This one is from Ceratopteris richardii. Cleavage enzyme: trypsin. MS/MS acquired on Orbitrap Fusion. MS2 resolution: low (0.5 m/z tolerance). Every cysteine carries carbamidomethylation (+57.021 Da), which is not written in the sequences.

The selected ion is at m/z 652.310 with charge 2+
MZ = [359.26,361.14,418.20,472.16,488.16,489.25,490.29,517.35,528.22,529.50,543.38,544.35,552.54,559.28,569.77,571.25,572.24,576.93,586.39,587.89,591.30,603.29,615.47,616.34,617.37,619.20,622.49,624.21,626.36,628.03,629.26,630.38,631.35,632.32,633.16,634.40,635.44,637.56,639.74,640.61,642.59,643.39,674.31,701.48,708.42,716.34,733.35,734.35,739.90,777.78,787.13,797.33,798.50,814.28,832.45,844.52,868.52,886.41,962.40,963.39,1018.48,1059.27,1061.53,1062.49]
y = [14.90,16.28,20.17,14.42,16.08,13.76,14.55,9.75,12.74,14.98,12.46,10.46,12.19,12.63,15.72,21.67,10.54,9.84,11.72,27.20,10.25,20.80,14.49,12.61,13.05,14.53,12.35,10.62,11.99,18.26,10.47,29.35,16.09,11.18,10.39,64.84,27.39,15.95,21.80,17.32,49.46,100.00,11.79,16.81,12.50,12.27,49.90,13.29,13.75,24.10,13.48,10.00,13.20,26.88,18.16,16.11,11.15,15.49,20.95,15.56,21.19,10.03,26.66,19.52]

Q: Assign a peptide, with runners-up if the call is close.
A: DGIDAVSEVGADR (near certain)

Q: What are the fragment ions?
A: 361.14: y3 | 418.20: y4 | 472.16: b5 | 517.35: y5 | 571.25: b6 | 572.24: b6+i | 643.39: prec-H2O^2 | 716.34: y7-NH3 | 733.35: y7 | 734.35: y7+i | 832.45: y8 | 886.41: b9 | 1018.48: y10

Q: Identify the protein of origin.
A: 4-alpha-glucanotransferase (KP509_20G057000, A0A8T2SFL1), residues 229 to 241.